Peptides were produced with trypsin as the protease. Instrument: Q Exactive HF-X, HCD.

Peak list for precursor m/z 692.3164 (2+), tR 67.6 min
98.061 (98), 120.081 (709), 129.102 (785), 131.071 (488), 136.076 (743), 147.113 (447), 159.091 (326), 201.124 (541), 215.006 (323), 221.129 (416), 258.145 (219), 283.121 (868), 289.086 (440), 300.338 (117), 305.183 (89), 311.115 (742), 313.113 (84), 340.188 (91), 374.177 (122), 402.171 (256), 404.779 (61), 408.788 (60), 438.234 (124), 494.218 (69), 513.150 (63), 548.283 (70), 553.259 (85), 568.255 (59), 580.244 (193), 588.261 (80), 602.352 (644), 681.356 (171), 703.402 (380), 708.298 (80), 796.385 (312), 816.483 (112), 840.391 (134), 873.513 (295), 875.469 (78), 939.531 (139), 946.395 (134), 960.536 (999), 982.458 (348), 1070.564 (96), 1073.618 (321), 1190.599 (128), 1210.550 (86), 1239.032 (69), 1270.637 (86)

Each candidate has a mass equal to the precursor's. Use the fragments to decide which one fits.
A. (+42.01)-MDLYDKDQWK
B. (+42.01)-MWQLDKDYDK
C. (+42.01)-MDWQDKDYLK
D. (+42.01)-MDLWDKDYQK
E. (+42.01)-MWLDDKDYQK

Answer D: (+42.01)-MDLWDKDYQK. Tally of matched b and y ions: 6 for A, 2 for B, 4 for C, 11 for D and 7 for E.

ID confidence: 99%
Interpreted peaks:
129.102  y(1)-H2O+
136.076  Y immonium
147.113  y(1)+
289.086  b(2)+
982.458  y(7)+
159.091  W immonium
796.385  y(6)+
402.171  b(3)+
258.145  y(2)-NH3+
681.356  y(5)+
946.395  b(7)+
438.234  y(3)+
374.177  a(3)+
1210.550  y(9)+
553.259  y(4)+
548.283  y(8)++